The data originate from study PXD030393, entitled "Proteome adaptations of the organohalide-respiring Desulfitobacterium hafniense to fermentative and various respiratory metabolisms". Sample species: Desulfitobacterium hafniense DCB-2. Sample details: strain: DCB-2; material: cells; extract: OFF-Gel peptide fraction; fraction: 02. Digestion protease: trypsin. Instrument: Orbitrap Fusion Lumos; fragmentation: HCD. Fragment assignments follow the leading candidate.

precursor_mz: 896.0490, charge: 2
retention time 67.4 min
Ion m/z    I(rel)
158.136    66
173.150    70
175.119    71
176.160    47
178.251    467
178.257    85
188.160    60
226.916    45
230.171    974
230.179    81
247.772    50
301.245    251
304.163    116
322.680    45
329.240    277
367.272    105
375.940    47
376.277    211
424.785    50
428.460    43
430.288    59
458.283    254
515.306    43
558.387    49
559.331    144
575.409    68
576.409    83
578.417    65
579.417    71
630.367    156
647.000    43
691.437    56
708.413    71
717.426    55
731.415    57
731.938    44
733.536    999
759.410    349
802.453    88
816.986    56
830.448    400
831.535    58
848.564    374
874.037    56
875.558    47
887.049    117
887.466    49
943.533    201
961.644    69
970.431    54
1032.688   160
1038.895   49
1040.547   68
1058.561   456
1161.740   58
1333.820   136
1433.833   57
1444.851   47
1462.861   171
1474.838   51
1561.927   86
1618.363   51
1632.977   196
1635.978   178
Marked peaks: 376.277 [y1+]; 733.536 [y2+]; 848.564 [y3+]; 961.644 [y4+]; 1032.688 [y5+]; 1161.740 [y6+]; 1333.820 [y8+]; 1462.861 [y9+]; 731.938 [y9++]; 329.240 [b1+]; 458.283 [b2+]; 559.331 [b3+]; 630.367 [b4+]; 759.410 [b5+]; 830.448 [b6+]; 943.533 [b7+]; 1058.561 [b8+]; 708.413 [b9++]; 831.535 [y3-NH3+]; 1444.851 [y9-H2O+]; 1040.547 [b8-H2O+]; 301.245 [a1+]; 430.288 [a2+]; 731.415 [a5+]; 802.453 [a6+]; 887.049 [parent-H2O++]; 230.171 [intact tag]
Peptide matches: {"[TMT6plex]-VETAEAIN[Deamidated]K[TMT6plex]K[TMT6plex]": "very high, 99%"}
Modified residues: a TMT 6/10/11-plex tag on the N-terminus, deamidation on N8, a TMT 6/10/11-plex tag on K9 and a TMT 6/10/11-plex tag on K10; Theoretical neutral mass: 1790.0758 Da; Mass error: +4.3 ppm; Matched intensity: 68%; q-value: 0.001; Protein: Putative cell wall binding repeat 2-containing protein (Dhaf_4483, B8FWI6); Protein positions: 139-148; Species: Desulfitobacterium hafniense; Residues whose order the peaks leave open: none